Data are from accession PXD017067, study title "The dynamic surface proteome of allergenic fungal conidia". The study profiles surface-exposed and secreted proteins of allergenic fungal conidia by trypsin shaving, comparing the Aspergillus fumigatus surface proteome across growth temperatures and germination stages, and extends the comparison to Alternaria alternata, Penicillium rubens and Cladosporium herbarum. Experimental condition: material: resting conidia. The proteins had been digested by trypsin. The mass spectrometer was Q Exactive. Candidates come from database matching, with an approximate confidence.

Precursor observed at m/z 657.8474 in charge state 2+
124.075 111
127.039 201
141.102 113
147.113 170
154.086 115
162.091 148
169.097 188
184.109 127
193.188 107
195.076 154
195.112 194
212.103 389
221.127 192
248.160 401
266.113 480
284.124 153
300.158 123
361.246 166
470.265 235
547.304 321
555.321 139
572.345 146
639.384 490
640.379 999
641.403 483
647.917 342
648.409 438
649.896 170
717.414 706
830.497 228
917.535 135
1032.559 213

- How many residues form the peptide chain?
  Number of residues: 13.

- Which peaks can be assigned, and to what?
  147.11 is y1+ | 248.16 is y2+ | 361.25 is y3+ | 547.30 is y5+ | 717.41 is y7+ | 830.50 is y8+ | 917.54 is y9+ | 1032.56 is y10+ | 212.10 is b2+ | 195.08 is b2-NH3+ | 266.11 is b3-NH3+ | 184.11 is a2+ | 141.10 is int. PA-CO | 169.10 is int. PA | 284.12 is int. PAD

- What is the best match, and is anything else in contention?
  1) NPADSLGLGELTK: confident

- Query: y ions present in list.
  y1, y2, y3, y5, y7, y8, y9 and y10.

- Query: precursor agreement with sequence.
  That is an error of -1.9 ppm, since the calculated m/z is 657.8486.

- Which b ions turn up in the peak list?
  b2.